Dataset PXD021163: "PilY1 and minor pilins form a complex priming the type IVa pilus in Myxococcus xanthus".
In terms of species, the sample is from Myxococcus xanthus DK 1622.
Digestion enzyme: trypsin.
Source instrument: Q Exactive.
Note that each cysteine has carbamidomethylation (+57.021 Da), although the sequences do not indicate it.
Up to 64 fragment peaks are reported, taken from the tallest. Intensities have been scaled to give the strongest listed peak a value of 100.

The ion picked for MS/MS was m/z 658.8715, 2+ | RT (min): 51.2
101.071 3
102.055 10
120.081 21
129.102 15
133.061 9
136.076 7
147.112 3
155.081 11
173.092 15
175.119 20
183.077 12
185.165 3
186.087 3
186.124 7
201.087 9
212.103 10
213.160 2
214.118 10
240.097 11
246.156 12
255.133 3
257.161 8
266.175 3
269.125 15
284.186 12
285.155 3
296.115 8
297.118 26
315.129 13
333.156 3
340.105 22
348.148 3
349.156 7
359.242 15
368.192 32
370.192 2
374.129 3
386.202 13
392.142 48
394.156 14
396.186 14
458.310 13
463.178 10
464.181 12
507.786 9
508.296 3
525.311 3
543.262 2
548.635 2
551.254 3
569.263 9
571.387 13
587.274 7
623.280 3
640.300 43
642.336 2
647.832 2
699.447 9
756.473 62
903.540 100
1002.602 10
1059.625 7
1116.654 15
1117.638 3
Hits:
1. EAGGVFGQLVLAR (99%)
Calculated monoisotopic mass: 1315.7248 Da
Precursor mass error: +2.7 ppm
Explained intensity: 54%
Cleavages seen: 11 of 12
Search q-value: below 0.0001
Protein's organism: Myxococcus xanthus
Observed mass: 1315.728 Da
Order taken from the database: E1-A2
What each peak is: 101.071 immonium Q, 102.055 a1, 120.081 immonium F, 173.092 a2, 175.119 y1, 183.077 b2-18, 185.165 internal LV-28, 186.087 internal GQ, 201.087 b2, 213.160 internal LV, 214.118 internal GGV, 240.097 b3-18, 246.156 y2, 285.155 internal AGGV, 297.118 b4-18, 315.129 b4, 333.156 internal FGQ, 359.242 y3, 396.186 b5-18, 458.310 y4, 543.262 b6-18, 571.387 y5, 699.447 y6, 756.473 y7, 903.540 y8, 1002.602 y9, 1059.625 y10, 1116.654 y11